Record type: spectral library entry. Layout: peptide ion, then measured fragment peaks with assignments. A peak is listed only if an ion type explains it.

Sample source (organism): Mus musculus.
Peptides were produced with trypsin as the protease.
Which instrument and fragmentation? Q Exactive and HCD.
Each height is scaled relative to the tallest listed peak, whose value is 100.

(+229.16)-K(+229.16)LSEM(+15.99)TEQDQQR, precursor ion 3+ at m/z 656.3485
```text
101.072 = 7.93 = Q immonium
158.093 = 10.89 = y1-NH3
175.119 = 44.29 = y1
230.171 = 44.20 = tag ion
286.151 = 7.01 = y2-NH3
294.218 = 22.17 = b1^2+
350.761 = 17.75 = b2^2+
394.277 = 22.35 = b3^2+
413.226 = 13.12 = y3-H2O
414.208 = 7.23 = y3-NH3
431.237 = 78.35 = y3
458.798 = 32.21 = b4^2+
635.015 = 100.00 = parent-CH4SO^3+
674.321 = 13.21 = y5
803.364 = 15.06 = y6
904.412 = 9.24 = y7
987.452 = 11.91 = y8-CH4SO
1203.529 = 8.28 = y10-CH4SO
```
Confidence in the match: secure, 99%

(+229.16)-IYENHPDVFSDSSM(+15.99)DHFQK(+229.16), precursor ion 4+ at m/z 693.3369
```text
110.072 = 100.00 = H immonium
120.081 = 12.99 = F immonium
136.076 = 4.92 = Y immonium
185.093 = 11.66 = int. PD-CO
213.087 = 48.95 = int. PD
230.171 = 85.79 = tag ion
285.135 = 5.48 = int. HF
312.156 = 18.95 = int. PDV
315.260 = 11.85 = a1
343.255 = 24.90 = b1
376.276 = 52.73 = y1
394.735 = 7.16 = y4^2+
443.735 = 9.81 = b5^2+
478.323 = 4.39 = a2
487.307 = 10.71 = y2-NH3
504.335 = 41.67 = y2
506.318 = 17.26 = b2
541.261 = 5.45 = b7-NH3^2+
541.763 = 5.53 = b7-NH3^2+ isotope
549.776 = 18.77 = b7^2+
599.307 = 6.02 = b8^2+
607.368 = 6.88 = a3
635.361 = 34.69 = b3
651.404 = 32.81 = y3
721.409 = 10.16 = a4
749.404 = 51.22 = b4
788.462 = 10.45 = y4
858.470 = 15.65 = a5
869.437 = 6.85 = b5-NH3
886.464 = 15.83 = b5
903.487 = 5.32 = y5
```
Confidence in the match: secure, 99%

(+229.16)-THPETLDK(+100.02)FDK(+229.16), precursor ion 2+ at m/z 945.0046
```text
110.072 = 21.19 = H immonium
199.108 = 3.36 = int. PE-CO
227.103 = 6.05 = int. PE
230.170 = 100.00 = tag ion
235.119 = 10.31 = int. HP
303.223 = 26.73 = a1
328.152 = 4.45 = int. PET
331.218 = 69.38 = b1
440.283 = 41.41 = a2
450.267 = 16.93 = b2-H2O
468.278 = 57.32 = b2
556.263 = 3.49 = int. PETLD
620.361 = 16.82 = y3-H2O
638.372 = 7.67 = y3
694.373 = 9.11 = b4
711.369 = 2.63 = y9^2+
777.408 = 3.03 = b5-H2O
795.424 = 3.06 = b5
848.473 = 3.01 = y4-H2O
866.483 = 25.27 = y4
908.506 = 3.22 = b6
936.008 = 2.99 = parent-H2O^2+
981.510 = 4.63 = y5
1023.533 = 16.71 = b7
1094.594 = 2.65 = y6
1195.642 = 6.34 = y7
1421.738 = 16.44 = y9
```
Confidence in the match: probable, 90%